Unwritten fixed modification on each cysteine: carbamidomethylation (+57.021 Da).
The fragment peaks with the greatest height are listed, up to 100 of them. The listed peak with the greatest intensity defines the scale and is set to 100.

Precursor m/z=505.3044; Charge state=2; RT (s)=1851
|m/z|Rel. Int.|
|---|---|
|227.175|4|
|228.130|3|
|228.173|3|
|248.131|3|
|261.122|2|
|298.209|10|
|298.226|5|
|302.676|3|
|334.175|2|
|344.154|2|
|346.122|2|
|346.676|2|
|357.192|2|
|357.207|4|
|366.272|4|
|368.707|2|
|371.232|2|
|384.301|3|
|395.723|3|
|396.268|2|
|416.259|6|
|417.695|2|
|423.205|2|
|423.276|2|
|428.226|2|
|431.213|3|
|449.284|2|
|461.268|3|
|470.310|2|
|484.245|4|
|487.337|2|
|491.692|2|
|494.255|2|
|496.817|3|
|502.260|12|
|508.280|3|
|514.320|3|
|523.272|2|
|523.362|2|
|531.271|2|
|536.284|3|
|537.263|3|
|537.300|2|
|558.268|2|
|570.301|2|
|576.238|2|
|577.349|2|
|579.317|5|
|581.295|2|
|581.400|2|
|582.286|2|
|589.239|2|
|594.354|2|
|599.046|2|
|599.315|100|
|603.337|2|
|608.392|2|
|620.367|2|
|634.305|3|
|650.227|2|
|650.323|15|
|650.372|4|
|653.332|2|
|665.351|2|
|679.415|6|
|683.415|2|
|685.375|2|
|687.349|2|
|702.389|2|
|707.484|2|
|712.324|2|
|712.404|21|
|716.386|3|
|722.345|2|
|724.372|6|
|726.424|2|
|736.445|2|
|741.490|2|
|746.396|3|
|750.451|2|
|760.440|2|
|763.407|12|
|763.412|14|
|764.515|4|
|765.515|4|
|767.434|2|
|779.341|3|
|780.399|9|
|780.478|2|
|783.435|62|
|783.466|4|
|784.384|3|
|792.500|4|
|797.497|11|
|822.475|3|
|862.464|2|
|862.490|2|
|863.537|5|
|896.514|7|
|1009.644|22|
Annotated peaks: 502.260: y4; 599.315: y5; 712.404: y6; 783.435: y7; 896.514: y8; 227.175: b2; 298.209: b3; 484.245: y4-H2O; 581.295: y5-H2O; 582.286: y5-NH3
Best match: ILALPPETR (confidence 99%)
Modifications: none
Elemental formula: C46H80N12O13
Bonds covered: 5 of 8
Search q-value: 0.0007
Protein: Zn-dependent hydrolase, glyoxalase II family (CCNA_00483, A0A0H3C6Y7)
Neutral mass: 1008.594 Da

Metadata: Species sampled: Caulobacter vibrioides NA1000. Sample details: strain: NA1000; medium: PYE. Enzyme: trypsin. Instrument of acquisition: timsTOF Pro.